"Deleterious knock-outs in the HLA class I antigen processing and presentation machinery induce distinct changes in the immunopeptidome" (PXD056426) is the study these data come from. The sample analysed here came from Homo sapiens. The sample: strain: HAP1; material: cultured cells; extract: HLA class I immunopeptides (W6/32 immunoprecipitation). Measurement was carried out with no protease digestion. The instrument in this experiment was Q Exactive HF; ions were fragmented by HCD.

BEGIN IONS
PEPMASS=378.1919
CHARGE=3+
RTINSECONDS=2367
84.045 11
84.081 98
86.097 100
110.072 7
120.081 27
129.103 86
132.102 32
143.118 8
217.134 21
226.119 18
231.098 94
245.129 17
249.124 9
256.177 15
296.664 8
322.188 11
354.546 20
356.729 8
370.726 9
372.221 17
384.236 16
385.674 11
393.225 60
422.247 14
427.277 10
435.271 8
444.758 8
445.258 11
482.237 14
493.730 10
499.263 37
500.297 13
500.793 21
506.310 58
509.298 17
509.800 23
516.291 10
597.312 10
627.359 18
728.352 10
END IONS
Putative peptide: KEFMDRHGI, 0.90
Elemental formula: C49H77N15O14S; Calculated mass: 1131.5495 Da; Matched intensity: 31%; Cleavages seen: 3 of 8; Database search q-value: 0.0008; Neutral mass: 1131.554 Da
Interpreted peaks: 132.102 is y_1; 597.312 is y_5; 728.352 is y_6; 493.730 is y_8-H2O^2; 84.045 is E-H2O immonium; 84.081 is K-NH3 immonium; 86.097 is L/I immonium; 110.072 is H immonium; 120.081 is F immonium